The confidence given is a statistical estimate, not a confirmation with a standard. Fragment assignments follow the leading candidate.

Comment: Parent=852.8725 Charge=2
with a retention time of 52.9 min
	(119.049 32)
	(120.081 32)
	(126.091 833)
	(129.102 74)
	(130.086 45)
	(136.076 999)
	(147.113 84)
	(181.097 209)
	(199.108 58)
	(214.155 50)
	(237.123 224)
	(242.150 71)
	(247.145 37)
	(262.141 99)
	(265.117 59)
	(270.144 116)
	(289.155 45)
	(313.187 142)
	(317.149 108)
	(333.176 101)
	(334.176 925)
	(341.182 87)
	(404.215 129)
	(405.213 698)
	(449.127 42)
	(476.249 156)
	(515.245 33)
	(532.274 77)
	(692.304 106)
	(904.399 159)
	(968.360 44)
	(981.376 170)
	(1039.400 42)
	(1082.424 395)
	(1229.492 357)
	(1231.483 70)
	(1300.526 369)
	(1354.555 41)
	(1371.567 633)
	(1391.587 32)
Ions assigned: imm. F = 120.081, imm. K(ac)-NH3 = 126.091, y1-H2O = 129.102, y1-NH3 = 130.086, imm. Y = 136.076, y1 = 147.113, int. K[Acetyl]A-CO = 214.155, int. K[Acetyl]A = 242.150, y2 = 262.141, int. K[Acetyl]AA = 313.187, b2-NH3 = 317.149, y3 = 333.176, b2 = 334.176, y4 = 404.215, b3 = 405.213, int. C[Carbamidomethyl]C[Carbamidomethyl]Q = 449.127, b4 = 476.249, y5-NH3 = 515.245, y5 = 532.274, y6 = 692.304, y8 = 981.376, y9 = 1082.424, y10 = 1229.492, y11 = 1300.526, b11-H2O = 1354.555, y12 = 1371.567
Proposed peptide: YK[Acetyl]AAFTEC[Carbamidomethyl]C[Carbamidomethyl]QAADK (confidence 0.80); else [Acetyl]-YKAAFTEC[Carbamidomethyl]C[Carbamidomethyl]QAADK (confidence 0.05)
The doubt is over which residue is modified.
Protein match: Albumin (ALB, P02768); Species: Homo sapiens; Measured neutral mass: 1703.730 Da

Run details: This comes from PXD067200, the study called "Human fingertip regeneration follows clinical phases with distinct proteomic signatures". Species sampled: Homo sapiens. Sample conditions: material: wound fluid; clinical group: fingertip amputation wound; treatment: silicone finger cap. Proteins were proteolysed with trypsin. What were the spectra measured on? Q Exactive HF.